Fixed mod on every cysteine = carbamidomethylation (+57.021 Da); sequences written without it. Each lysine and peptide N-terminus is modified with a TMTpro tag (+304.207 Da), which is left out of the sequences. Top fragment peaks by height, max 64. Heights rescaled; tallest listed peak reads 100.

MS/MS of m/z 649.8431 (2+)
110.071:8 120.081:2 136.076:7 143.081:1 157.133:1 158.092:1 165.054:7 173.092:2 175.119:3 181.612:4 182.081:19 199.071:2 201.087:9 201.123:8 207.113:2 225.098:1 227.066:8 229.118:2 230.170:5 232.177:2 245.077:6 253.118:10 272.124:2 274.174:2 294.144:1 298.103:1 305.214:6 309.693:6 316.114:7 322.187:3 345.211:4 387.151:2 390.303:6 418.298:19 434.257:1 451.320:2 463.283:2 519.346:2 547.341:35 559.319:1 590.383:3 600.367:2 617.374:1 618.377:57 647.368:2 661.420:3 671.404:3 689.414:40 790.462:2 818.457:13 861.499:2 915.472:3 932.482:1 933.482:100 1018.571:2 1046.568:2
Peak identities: 182.08 (y1), 253.12 (y2), 418.30 (b1), 547.34 (b2), 618.38 (b3), 689.41 (b4), 818.46 (b5), 933.48 (b6), 1046.57 (b7), 600.37 (b3-H2O), 671.40 (b4-H2O), 915.47 (b6-H2O), 390.30 (a1), 519.35 (a2), 590.38 (a3), 661.42 (a4), 790.46 (a5), 1018.57 (a7), 143.08 (internal AA), 173.09 (internal EA-CO), 201.09 (internal EA), 201.12 (internal DI-CO), 227.07 (internal ED-H2O), 229.12 (internal DI), 245.08 (internal ED), 272.12 (internal EAA), 298.10 (internal AED-H2O), 316.11 (internal AED), 387.15 (internal AAED), 136.08 (Y immonium), 305.21 (cleaved tag)
Top hit: LEAAEDIAY
Certainty: almost certain
PTMs: only the fixed ones
Formula: C52[13C]7H92N10[15N]2O20
Monoisotopic mass: 1297.6726 Da
Share of listed intensity explained: 85%
Backbone bonds with an ion: 8 of 8
Protein match: Prohibitin 1 (PHB1, P35232)
Protein's organism: Homo sapiens
Cleavage: one end was not made by the enzyme
Stretches of unproven order: none

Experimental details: Organism: Homo sapiens. Sample conditions: material: Merkel cell carcinoma cells. The enzyme used for digestion was trypsin. Fragmentation: HCD; instrument: Orbitrap Eclipse.